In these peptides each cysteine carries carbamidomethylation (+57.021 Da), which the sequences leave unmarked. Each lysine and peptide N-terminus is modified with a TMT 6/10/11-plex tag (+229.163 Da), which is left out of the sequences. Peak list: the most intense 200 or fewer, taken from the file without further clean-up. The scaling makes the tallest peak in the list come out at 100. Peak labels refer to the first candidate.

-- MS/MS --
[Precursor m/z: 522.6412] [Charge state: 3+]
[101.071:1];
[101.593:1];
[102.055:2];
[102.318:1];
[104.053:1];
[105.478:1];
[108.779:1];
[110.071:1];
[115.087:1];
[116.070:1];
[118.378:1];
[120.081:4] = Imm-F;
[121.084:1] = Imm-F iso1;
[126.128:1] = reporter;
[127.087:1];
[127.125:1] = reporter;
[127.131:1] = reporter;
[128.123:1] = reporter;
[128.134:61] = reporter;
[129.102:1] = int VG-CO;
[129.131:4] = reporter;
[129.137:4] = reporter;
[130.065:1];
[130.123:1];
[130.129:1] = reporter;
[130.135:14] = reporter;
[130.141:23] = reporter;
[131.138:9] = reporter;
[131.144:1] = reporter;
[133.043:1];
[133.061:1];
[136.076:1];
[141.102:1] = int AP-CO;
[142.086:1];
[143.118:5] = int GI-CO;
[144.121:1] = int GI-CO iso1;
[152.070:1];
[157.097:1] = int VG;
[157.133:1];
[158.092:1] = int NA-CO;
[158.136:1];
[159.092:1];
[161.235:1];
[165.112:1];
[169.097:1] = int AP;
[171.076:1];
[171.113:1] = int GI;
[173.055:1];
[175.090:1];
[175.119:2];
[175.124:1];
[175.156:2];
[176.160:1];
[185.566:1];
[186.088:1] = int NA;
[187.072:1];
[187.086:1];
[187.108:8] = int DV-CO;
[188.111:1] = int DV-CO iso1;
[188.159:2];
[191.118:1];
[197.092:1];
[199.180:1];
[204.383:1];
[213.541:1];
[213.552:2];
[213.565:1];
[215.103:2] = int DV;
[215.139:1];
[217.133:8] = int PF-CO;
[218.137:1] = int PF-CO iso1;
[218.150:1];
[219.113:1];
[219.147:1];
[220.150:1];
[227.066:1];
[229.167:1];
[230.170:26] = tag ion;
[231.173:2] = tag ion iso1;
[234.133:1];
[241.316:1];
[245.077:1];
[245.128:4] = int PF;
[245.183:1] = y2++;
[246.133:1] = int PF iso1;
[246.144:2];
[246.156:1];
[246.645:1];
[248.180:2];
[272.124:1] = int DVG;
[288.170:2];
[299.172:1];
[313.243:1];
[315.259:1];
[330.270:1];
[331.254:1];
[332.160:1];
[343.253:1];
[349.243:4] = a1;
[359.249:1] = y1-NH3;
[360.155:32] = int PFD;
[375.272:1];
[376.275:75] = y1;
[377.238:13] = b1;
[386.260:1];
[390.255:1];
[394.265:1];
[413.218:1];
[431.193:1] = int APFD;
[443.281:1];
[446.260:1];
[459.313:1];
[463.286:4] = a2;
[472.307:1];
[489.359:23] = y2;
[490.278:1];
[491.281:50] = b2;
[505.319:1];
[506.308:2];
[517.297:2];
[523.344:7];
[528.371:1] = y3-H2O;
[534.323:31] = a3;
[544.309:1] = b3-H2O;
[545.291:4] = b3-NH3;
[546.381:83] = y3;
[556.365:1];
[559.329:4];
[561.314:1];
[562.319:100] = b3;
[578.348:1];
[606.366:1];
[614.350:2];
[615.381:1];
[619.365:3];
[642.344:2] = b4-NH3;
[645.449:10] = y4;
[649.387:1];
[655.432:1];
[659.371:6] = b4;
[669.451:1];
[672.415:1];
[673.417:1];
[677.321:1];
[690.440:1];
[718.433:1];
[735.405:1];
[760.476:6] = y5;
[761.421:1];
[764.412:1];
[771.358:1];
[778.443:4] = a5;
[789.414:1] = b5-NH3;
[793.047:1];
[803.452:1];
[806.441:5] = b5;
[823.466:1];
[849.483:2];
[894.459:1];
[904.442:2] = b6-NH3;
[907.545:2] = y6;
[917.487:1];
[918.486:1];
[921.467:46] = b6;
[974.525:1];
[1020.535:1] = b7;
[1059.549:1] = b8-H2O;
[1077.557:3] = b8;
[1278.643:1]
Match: FNAPFDVGIK
P(correct): 99%
PTMs: only the fixed ones
Theoretical neutral mass: 1564.9019 Da
Mass error: -0.1 ppm
Bond coverage: 9 of 9
Species: Homo sapiens
Measured neutral mass: 1564.902 Da

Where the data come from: The sample material stems from Homo sapiens. Sample details: material: esophageal biopsy; multiplexed: Barrett's esophagus, paired adjacent normal and non-Barrett's control biopsies. Proteolysis was carried out with trypsin. Acquisition instrument: Q Exactive HF-X. Where isotope peaks gave a fragment's charge, it was converted to its singly charged m/z.